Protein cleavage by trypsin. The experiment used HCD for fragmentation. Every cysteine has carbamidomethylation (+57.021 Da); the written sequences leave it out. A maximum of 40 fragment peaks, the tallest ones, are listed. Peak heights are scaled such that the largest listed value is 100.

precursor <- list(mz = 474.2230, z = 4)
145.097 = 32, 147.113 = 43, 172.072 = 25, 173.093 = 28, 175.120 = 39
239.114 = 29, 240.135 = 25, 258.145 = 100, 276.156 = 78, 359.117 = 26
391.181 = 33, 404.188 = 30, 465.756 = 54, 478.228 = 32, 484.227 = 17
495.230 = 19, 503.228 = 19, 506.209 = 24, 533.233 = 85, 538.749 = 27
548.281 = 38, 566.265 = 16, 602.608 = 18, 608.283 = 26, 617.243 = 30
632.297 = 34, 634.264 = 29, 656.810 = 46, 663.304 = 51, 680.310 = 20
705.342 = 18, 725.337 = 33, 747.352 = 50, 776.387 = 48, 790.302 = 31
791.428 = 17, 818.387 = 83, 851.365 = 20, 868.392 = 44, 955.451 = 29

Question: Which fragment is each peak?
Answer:
y1 +K 147.11
y2 +E 276.16
y3 +D 391.18
y4 +D 506.21
y5 +Q 634.26
y6 +I 747.35
y7 +A 818.39
y8 +H 955.45
y8^2 478.23
y12^2 656.81
y13^2 +H 725.34
y17^3 608.28
b11^2 538.75
y2-H2O 258.15
y5-NH3 617.24
internal GN 172.07
internal TH 239.11
internal QDD 359.12

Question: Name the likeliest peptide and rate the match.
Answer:
  AGNTTHSGNVHAIQDDEK 0.99

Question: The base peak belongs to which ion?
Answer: m/z: 258.145 | Ion: y2-H2O | Description: the last 2 residues (EK), charge 1+ after loss of water